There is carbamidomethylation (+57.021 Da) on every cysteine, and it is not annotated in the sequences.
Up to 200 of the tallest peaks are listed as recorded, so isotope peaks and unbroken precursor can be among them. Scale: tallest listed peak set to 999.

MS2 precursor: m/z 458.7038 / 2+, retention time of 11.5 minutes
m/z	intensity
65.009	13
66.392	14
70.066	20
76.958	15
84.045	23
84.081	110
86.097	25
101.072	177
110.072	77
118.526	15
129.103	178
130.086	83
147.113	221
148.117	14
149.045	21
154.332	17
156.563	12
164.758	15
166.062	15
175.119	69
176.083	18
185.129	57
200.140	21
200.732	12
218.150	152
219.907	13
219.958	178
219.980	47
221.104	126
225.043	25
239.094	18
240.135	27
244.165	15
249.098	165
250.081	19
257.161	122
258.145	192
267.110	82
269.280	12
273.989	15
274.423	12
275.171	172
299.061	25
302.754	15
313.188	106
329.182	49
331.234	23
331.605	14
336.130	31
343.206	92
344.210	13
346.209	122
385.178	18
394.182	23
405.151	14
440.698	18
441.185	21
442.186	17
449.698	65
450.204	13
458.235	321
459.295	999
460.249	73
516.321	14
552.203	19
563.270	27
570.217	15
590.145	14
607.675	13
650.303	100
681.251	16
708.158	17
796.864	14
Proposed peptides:
1. EHSSEEAK: 99%
Modified residues: none
Elemental formula: C36H57N11O17
Precursor mass error: -0.4 ppm
Organism: Drosophila melanogaster
Observed mass: 915.393 Da
Order not fixed by the main ion series: S4-E5
Peak annotations:
y1: 147.113
y2: 218.150
y5: 563.270
y6: 650.303
y7++: 394.182
b2: 267.110
b5: 570.217
y1-H2O: 129.103
y1-NH3: 130.086
y2-H2O: 200.140
y3-H2O: 329.182
y7-H2O++: 385.178
b2-H2O: 249.098
b3-H2O: 336.130
b5-H2O: 552.203
b6-H2O: 681.251
parent-H2O++: 449.698
immonium E-H2O: 84.045
immonium K-NH3: 84.081
immonium H: 110.072
y1 isotope: 148.117
parent-H2O++ isotope: 450.204

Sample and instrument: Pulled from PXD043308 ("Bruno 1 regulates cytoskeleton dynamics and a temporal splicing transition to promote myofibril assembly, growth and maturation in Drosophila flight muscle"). The analysed material came from Drosophila melanogaster. Sample details: material: flight muscle. Cleavage enzyme: trypsin. The instrument in this experiment was Q Exactive HF; ions were fragmented by HCD.